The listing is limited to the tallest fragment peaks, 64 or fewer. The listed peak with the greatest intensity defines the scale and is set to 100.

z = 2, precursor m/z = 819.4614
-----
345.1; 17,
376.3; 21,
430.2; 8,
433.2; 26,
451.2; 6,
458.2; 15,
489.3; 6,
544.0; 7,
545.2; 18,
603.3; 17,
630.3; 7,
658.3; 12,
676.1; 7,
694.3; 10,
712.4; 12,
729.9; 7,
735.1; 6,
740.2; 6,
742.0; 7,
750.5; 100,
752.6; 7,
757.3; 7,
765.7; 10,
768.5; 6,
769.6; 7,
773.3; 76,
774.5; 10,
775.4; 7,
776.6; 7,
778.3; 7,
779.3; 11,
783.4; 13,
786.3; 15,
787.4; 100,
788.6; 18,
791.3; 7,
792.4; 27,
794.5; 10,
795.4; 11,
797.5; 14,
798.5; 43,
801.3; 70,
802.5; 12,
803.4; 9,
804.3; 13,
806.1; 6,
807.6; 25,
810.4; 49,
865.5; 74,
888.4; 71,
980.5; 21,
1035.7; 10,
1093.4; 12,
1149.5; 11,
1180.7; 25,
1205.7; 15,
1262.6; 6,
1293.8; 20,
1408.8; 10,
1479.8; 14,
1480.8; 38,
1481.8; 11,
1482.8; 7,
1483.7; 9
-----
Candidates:
1) (tmt)-DLSLDDFK(ac)GK(tmt) | very high
Modifications: a TMT 6/10/11-plex tag on the N-terminus, acetylation on K8 and a TMT 6/10/11-plex tag on K10; Source protein: Thioredoxin-dependent peroxide reductase, mitochondrial (PRDX3, P30048); Location: 84-93; Taxon: Homo sapiens; Stretches of unproven order: none
Marked peaks:
ion	m/z
y1+	376.3
y2+	433.2
y3+	603.3
y4+	750.5
y5+	865.5
y6+	980.5
y7+	1093.4
y8+	1180.7
y9+	1293.8
b1+	345.1
b2+	458.2
b3+	545.2
b4+	658.3
b5+	773.3
b6+	888.4
b8+	1205.7
b9+	1262.6
a2+	430.2
a4+	630.3
p-H2O++	810.4
b5+ iso1	774.5

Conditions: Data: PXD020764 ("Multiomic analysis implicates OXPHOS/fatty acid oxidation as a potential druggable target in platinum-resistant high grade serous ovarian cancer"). Sample from Homo sapiens. Conditions of this sample: material: cells; health: high grade serous ovarian cancer; extract: acetyl-lysine peptide enrichment (acetylome); multiplexed conditions: cell line pairs (platinum-sensitive and resistant), carboplatin 8 h, 24 h or vehicle, plus bridge channel. Protein digestion was performed with trypsin. Recorded with CID fragmentation (instrument: Orbitrap Fusion). Fragment masses are of low resolution, good to about 0.5 m/z.